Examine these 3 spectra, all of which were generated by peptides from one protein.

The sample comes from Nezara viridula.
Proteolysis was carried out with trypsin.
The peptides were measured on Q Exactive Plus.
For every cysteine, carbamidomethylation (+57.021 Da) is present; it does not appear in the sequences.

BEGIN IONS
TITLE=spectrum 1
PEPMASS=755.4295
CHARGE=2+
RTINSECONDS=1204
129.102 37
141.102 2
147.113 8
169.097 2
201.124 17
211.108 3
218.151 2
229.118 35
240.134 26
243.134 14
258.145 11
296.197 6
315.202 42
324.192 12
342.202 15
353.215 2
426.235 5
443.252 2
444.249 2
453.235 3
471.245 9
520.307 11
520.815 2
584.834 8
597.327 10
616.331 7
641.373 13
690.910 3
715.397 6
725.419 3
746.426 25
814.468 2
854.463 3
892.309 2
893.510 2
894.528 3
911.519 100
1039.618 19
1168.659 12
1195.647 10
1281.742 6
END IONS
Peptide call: EVIEKPVVTAEPAK (prob. 99%)
Annotation:
m/z 129.10: y1-H2O
m/z 141.10: internal-PA-CO
m/z 147.11: y1
m/z 169.10: internal-PA
m/z 201.12: a2
m/z 211.11: b2-H2O
m/z 218.15: y2
m/z 229.12: b2
m/z 240.13: internal-EK-H2O
m/z 243.13: internal-IE
m/z 258.15: internal-EK
m/z 296.20: internal-PVV
m/z 315.20: y3
m/z 324.19: b3-H2O
m/z 342.20: b3
m/z 426.24: y4-H2O
m/z 443.25: a4
m/z 444.25: y4
m/z 453.24: b4-H2O
m/z 471.25: b4
m/z 520.31: y10²⁺
m/z 584.83: y11²⁺
m/z 597.33: internal-PVVTAE
m/z 616.33: y6
m/z 641.37: y12²⁺
m/z 690.91: y13²⁺
m/z 715.40: y7
m/z 746.43: precursor-H2O²⁺
m/z 814.47: y8
m/z 893.51: y9-H2O
m/z 894.53: b8
m/z 911.52: y9
m/z 1039.62: y10
m/z 1168.66: y11
m/z 1195.65: b11
m/z 1281.74: y12

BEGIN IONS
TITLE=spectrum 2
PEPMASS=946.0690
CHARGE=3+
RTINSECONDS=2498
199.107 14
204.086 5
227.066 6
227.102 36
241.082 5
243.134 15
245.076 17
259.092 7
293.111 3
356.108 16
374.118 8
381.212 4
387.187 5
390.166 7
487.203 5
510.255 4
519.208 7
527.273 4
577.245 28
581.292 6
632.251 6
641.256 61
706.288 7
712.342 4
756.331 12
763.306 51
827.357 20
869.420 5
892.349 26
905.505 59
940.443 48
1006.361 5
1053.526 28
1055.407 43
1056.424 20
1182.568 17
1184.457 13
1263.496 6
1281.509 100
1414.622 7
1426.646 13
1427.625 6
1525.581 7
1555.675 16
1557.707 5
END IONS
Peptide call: APSPVEMDILEEDEPEYEGEGDEEK (prob. 99%)
Annotation:
m/z 199.11: internal-EP-CO
m/z 227.07: internal-ED-H2O
m/z 227.10: internal-EP
m/z 241.08: internal-EE-H2O
m/z 243.13: internal-LE
m/z 245.08: internal-ED
m/z 259.09: internal-EE
m/z 293.11: internal-EY
m/z 356.11: internal-EED-H2O
m/z 374.12: internal-EED
m/z 381.21: internal-PSPV
m/z 387.19: y3-H2O
m/z 390.17: internal-PEY
m/z 487.20: internal-LEED
m/z 510.26: internal-PSPVE
m/z 519.21: y9-H2O²⁺
m/z 577.25: y5
m/z 581.29: b6
m/z 632.25: y11-H2O²⁺
m/z 641.26: y11²⁺
m/z 706.29: y6
m/z 763.31: y7
m/z 827.36: b8
m/z 892.35: y8
m/z 940.44: b9
m/z 1053.53: b10
m/z 1055.41: y9
m/z 1182.57: b11
m/z 1184.46: y10
m/z 1263.50: y11-H2O
m/z 1281.51: y11
m/z 1426.65: b13
m/z 1525.58: y13
m/z 1555.68: b14

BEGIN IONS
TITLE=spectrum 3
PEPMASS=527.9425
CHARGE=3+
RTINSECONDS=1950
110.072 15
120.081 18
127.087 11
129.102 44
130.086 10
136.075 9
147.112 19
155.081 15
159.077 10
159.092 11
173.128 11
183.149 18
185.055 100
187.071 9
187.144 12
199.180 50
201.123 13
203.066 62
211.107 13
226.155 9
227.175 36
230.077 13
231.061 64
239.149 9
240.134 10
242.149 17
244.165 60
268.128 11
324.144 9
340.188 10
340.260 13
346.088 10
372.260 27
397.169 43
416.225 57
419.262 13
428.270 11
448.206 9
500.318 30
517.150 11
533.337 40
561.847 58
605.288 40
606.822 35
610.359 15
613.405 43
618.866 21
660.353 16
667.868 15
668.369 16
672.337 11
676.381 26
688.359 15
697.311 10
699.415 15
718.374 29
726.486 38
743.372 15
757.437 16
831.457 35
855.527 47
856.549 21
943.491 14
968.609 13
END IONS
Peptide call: DDDNGPIELLQKPK (prob. 99%)
Annotation:
m/z 127.09: internal-GP-CO
m/z 129.10: y1-H2O
m/z 130.09: y1-NH3
m/z 147.11: y1
m/z 155.08: internal-GP
m/z 199.18: internal-LL-CO
m/z 203.07: a2
m/z 226.16: y2-H2O
m/z 227.18: internal-LL
m/z 230.08: internal-DN
m/z 231.06: b2
m/z 242.15: y4-NH3²⁺
m/z 244.17: y2
m/z 340.19: internal-PIE
m/z 346.09: b3
m/z 372.26: y3
m/z 419.26: y7-H2O²⁺
m/z 428.27: y7²⁺
m/z 500.32: y4
m/z 517.15: b5
m/z 533.34: y9²⁺
m/z 561.85: y10²⁺
m/z 610.36: y11-NH3²⁺
m/z 613.41: y5
m/z 618.87: y11²⁺
m/z 667.87: y12-NH3²⁺
m/z 668.37: y12-NH3²⁺ 13C
m/z 676.38: y12²⁺
m/z 726.49: y6
m/z 855.53: y7
m/z 968.61: y8

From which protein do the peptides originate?
ATP-binding cassette sub-family F member 1 (NEZAVI_LOCUS10041, A0A9P0MQE3).

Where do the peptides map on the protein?
APSPVEMDILEEDEPEYEGEGDEEK (380-404), EVIEKPVVTAEPAK (405-418), DDDNGPIELLQKPK (764-777).

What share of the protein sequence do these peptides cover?
They account for 53 of the protein's 1023 residues (5%).